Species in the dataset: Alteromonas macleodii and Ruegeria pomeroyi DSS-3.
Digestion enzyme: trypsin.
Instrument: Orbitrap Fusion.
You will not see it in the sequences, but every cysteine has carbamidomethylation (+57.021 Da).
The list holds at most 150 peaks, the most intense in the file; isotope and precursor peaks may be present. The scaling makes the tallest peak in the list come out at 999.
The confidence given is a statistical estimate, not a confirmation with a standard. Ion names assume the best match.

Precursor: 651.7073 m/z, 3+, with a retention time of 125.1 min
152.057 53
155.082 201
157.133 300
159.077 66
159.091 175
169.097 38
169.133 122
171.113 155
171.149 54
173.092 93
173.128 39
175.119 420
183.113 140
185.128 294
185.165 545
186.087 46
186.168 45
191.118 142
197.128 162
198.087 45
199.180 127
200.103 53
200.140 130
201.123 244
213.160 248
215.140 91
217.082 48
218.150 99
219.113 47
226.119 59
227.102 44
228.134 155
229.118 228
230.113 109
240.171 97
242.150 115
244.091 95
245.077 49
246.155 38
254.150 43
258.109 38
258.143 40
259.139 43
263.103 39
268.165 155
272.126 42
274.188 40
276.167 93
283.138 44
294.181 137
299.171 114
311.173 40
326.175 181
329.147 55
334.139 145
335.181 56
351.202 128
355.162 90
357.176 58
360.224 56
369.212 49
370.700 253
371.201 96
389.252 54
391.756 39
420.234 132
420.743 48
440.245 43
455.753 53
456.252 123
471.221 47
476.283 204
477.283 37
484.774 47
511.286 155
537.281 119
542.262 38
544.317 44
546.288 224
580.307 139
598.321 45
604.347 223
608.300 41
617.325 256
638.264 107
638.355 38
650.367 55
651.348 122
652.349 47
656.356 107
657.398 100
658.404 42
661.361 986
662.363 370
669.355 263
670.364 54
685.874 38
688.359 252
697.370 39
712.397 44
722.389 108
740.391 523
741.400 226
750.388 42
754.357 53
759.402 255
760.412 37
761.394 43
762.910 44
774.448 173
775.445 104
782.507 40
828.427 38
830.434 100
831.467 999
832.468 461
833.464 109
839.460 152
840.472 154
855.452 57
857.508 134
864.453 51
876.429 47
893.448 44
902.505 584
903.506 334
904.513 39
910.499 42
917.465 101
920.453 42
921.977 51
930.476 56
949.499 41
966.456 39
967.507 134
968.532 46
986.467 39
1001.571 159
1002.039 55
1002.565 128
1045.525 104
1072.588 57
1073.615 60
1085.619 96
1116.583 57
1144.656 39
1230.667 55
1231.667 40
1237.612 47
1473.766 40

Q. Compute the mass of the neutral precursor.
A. In daltons, 1952.100, from (m/z − 1.00728) × 3.

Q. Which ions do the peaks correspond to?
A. 175.119 y1, 185.165 a2, 186.168 a2 iso1, 213.160 b2, 228.134 VAG internal, 230.113 AAS internal, 242.150 AAV internal, 254.150 VPG internal, 259.139 y2-17, 268.165 PGI internal, 276.167 y2, 299.171 IGQ internal, 369.212 PGIT internal, 389.252 y3, 476.283 y4, 477.283 y4 iso1, 511.286 PGITAA internal, 604.347 y5, 661.361 y6, 662.363 y6 iso1, 774.448 y7, 775.445 y7 iso1, 831.467 y8, 832.468 y8 iso1, 833.464 y8 iso2, 902.505 y9, 903.506 y9 iso1, 904.513 y9 iso2, 1001.571 y10, 1002.565 y10 iso1, 1230.667 y13, 1231.667 y13 iso1

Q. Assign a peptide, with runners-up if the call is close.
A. IVPGITAASAAVAGIGQSLTR
P(correct): 99%

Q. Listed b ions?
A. b2.

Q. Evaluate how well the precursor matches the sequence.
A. That is an error of -2.8 ppm, since the calculated m/z is 651.7091.